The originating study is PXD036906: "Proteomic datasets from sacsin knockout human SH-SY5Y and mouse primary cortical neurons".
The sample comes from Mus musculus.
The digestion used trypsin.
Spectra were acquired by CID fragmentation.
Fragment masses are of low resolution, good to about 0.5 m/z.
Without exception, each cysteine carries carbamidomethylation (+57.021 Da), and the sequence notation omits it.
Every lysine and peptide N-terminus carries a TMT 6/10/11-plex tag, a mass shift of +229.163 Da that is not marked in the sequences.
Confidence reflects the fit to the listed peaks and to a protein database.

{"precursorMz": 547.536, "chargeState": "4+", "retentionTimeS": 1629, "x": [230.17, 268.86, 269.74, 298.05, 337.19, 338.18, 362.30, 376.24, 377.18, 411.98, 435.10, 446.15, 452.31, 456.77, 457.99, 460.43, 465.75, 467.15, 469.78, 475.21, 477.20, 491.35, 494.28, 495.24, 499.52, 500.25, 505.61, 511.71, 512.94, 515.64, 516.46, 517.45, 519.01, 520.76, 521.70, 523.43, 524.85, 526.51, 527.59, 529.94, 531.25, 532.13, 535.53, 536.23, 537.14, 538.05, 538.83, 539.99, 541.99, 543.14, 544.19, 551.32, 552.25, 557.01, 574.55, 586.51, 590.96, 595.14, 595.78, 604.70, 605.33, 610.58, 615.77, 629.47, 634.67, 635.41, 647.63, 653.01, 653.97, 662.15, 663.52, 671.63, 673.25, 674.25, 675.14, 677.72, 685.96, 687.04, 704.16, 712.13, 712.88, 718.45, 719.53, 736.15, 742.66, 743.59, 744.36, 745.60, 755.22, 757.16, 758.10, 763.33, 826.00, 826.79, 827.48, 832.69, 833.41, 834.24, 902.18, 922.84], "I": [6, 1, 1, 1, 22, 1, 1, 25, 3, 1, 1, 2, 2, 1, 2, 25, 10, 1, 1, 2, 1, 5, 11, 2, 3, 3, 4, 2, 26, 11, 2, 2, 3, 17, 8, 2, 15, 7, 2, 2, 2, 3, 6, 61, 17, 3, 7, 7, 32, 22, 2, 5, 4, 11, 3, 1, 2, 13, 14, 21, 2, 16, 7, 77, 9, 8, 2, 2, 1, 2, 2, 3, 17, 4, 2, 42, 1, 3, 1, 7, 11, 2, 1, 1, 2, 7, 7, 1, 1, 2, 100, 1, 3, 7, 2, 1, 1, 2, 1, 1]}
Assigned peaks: y1 = 376.24, y2 = 536.23, y3 = 673.25, y3 2+ = 337.19, y5 2+ = 465.75, y6 2+ = 494.28, y9 2+ = 634.67, y10 2+ = 712.88, b3 = 531.25, b6 2+ = 460.43, b10 2+ = 629.47, b11 2+ = 677.72, b12 2+ = 758.10, b14 3+ = 604.70, y1 isotope = 377.18, y2 isotope = 537.14, y3 isotope = 674.25
Likeliest peptide: LSTMTRPSPGPCHCK (confidence 0.99)
Molecular formula: C86[13C]8H157N25[15N]2O26S3; Theoretical neutral mass: 2186.1164 Da; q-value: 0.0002; Protein: Kinesin-like protein KIF1A (Kif1a, P33173); Observed mass: 2186.115 Da; Stretches of unproven order: L1-T3, M4-T5, P7-P9